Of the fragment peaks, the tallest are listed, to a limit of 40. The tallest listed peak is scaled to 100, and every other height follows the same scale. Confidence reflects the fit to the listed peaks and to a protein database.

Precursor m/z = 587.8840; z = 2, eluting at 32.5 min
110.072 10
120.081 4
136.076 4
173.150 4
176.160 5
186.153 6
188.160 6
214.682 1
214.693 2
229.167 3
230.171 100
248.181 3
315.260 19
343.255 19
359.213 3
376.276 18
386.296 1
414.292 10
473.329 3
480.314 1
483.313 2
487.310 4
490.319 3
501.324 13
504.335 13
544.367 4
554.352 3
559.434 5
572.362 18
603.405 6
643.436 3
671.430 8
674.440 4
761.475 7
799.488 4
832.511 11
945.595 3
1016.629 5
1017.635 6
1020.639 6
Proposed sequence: [+229.1629]-IASAVQK[+229.1629] (secure)
Modified residues: a TMT 6/10/11-plex tag on the N-terminus and a TMT 6/10/11-plex tag on K7 | Chemical formula: C47[13C]8H97N11[15N]2O14 | Monoisotopic mass: 1173.7487 Da | Precursor error: +4.0 ppm | Bonds covered: 6 of 6 | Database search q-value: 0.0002 | Neutral mass: 1173.753 Da | Order taken from the database: none
Peak identities: y1 (376.276) | y2 (504.335) | y3 (603.405) | y4 (674.440) | y5 (761.475) | y6 (832.511) | b1 (343.255) | b2 (414.292) | b3 (501.324) | b4 (572.362) | b5 (671.430) | b6 (799.488) | y2-NH3 (487.310) | b3-H2O (483.313) | b4-H2O (554.352) | a1 (315.260) | a2 (386.296) | a3 (473.329) | a4 (544.367) | a5 (643.436) | whole tag (230.171)

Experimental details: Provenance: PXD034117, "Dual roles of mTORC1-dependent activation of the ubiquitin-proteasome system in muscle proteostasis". Source organism: Mus musculus. Experimental condition: material: skeletal muscle. The enzyme used for digestion was trypsin. Acquisition was done on Q Exactive HF.